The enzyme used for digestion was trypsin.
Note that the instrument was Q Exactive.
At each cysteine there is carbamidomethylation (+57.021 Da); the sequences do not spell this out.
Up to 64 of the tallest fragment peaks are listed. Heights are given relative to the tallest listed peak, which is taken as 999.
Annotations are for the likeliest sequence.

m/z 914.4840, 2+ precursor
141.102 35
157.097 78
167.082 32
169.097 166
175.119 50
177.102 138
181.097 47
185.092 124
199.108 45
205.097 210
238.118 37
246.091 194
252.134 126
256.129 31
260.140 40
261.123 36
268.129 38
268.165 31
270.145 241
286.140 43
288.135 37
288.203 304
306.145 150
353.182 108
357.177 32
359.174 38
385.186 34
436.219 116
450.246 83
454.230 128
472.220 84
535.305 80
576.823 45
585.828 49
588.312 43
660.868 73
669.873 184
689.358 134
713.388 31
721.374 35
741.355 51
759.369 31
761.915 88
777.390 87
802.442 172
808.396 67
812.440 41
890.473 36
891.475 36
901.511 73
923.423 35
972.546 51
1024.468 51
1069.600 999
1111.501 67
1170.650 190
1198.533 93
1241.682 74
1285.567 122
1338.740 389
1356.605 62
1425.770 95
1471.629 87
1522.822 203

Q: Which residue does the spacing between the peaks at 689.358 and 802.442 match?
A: The spacing of 113.084 matches leucine or isoleucine (L/I), whose residue mass is 113.084.

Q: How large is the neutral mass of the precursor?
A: Evaluating 2 × (m/z − 1.00728) gives 1826.953 Da.

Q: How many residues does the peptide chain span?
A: Its length is 18 residues.

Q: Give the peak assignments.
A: 175.119 y1 +R, 288.203 y2 +L, 588.312 y5 +AND, 689.358 y6 +T, 802.442 y7 +I, 901.511 y8 +V, 972.546 y9 +A, 1069.600 y10 +P, 535.305 y10(2+), 1170.650 y11 +T, 585.828 y11(2+), 1241.682 y12 +A, 1338.740 y13 +P, 669.873 y13(2+), 1425.770 y14 +S, 713.388 y14(2+), 1522.822 y15 +P, 761.915 y15(2+), 812.440 y16(2+) +T, 205.097 b2 +GF, 306.145 b3 +T, 759.369 b8, 576.823 y11-H2O(2+), 660.868 y13-H2O(2+), 288.135 b3-H2O, 385.186 b4-H2O, 472.220 b5-H2O, 741.355 b8-H2O, 177.102 a2, 141.102 internal PA-CO, 157.097 internal PS-CO, 167.082 internal PS-H2O, 169.097 internal PA, 181.097 internal TP-H2O, 185.092 internal PS, 199.108 internal TP, 238.118 internal SPA-H2O, 252.134 internal PAT-H2O, 256.129 internal SPA, 268.129 internal TPS-H2O, 268.165 internal PAV, 270.145 internal PAT, 286.140 internal TPS, 353.182 internal PSPA, 357.177 internal SPAT, 454.230 internal PSPAT

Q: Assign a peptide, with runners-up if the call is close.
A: GFTPSPATPAVITANDLR - 99%
Probably mixed in: MNIDASSSTDSGVDFGAR/2 at m/z 915.40, with 246.091 b2, 359.174 b3, 450.246 y4, 808.396 y8, 923.423 y9, 1024.468 y10, 1111.501 y11, 1198.533 y12, 1285.567 y13, 1356.605 y14, 1471.629 y15